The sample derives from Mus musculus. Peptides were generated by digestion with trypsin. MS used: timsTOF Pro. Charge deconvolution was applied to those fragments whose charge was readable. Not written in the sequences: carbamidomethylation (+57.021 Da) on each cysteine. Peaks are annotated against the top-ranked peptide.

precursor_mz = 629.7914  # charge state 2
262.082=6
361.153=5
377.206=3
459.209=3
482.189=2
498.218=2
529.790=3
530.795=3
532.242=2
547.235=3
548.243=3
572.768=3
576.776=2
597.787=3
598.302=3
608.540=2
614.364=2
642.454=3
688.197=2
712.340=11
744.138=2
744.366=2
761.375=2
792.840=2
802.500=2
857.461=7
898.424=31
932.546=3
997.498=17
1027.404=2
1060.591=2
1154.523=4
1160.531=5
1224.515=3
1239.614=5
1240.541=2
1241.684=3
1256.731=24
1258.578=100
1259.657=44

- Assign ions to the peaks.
  y3+ +YCR 498.218
y4+ +K(+86.04) 712.340
y5+ +W 898.424
y6+ +V 997.498
y7++ +M(+15.99) 572.768
b2+ +NM(+15.99) 262.082
b3+ +V 361.153
b4+ +W 547.235
b5+ +K(+86.04) 761.375
p-CH4SO++ 597.787
p+ 1258.578

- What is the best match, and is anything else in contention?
  NM(+15.99)VWK(+86.04)YCR
How sure: 90%
Other contenders: n/a